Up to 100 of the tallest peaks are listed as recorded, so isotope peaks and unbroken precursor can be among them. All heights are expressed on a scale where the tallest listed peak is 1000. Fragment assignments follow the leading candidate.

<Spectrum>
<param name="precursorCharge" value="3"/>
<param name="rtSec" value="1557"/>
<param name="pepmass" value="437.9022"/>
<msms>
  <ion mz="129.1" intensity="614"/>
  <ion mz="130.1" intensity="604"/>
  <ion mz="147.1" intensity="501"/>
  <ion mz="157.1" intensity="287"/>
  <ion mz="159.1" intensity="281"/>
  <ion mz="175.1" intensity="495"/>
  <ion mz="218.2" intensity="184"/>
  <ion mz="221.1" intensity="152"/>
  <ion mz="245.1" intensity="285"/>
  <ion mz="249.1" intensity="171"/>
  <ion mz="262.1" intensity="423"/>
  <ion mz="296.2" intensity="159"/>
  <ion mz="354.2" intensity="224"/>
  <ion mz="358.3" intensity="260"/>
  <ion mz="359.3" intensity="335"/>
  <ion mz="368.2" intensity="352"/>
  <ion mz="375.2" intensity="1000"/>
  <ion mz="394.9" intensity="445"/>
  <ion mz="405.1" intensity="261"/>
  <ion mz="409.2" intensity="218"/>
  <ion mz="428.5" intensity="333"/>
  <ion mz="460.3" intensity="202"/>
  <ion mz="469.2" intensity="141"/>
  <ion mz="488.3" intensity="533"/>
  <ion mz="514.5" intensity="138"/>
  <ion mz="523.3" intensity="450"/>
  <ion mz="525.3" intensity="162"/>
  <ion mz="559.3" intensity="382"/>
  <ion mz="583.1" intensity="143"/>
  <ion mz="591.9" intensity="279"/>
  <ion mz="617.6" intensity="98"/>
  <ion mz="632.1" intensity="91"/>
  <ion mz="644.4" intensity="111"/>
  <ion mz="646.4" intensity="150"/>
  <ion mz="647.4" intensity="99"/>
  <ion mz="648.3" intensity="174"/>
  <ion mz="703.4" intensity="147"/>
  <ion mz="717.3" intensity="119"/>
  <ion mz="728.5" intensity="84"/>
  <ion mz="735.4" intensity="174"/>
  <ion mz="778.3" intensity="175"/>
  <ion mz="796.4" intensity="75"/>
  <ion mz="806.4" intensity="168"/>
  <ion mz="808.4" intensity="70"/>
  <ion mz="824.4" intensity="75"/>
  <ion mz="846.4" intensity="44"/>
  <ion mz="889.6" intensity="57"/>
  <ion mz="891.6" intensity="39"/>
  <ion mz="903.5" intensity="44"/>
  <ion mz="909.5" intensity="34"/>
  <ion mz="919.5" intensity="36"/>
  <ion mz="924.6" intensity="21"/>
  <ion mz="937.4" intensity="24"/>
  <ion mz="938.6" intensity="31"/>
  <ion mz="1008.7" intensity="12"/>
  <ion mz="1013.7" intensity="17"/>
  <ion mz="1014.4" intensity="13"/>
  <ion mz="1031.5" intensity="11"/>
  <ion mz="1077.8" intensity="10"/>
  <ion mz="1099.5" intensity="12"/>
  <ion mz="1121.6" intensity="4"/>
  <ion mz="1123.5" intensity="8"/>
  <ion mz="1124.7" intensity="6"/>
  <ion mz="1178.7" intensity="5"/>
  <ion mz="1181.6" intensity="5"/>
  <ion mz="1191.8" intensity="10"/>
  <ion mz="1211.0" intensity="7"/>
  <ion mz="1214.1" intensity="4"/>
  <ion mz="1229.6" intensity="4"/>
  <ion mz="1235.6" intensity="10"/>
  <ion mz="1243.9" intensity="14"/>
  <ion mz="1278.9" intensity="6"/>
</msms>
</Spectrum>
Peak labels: 375.2: y3; 488.3: y4; 175.1: y1; 523.3: y9^2; 394.9: y10^3; 262.1: y2; 559.3: y5; 368.2: b6-H2O^2; 157.1: y1-H2O; 245.1: y2-NH3; 159.1: W immonium; 591.9: y10^2; 405.1: b3-H2O; 358.3: y3-NH3; 460.3: b8-H2O^2; 648.3: b5-H2O; 735.4: b6-H2O; 249.1: b2-H2O; 806.4: b7-H2O; 646.4: y6; 703.4: y7; 583.1: y10-H2O^2; 469.2: b8^2; 514.5: y9-H2O^2; 796.4: a7; 824.4: b7; 889.6: y8; 919.5: b8-H2O; 909.5: a8; 937.4: b8
Top hit: EHRWGSALLSR
Reliability: 99%
Other candidates: n/a
Modifications: none | Precursor error: +0.3 ppm | Intensity explained: 62% | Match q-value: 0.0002 | Species: Mus musculus | Order not fixed by the main ion series: none

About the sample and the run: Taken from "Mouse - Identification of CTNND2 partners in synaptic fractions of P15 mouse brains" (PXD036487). This one is from Mus musculus. Peptides were generated by digestion with trypsin. The measurements used Orbitrap Fusion as the mass spectrometer and HCD for fragmentation. Expect fragment mass errors of up to 0.5 m/z.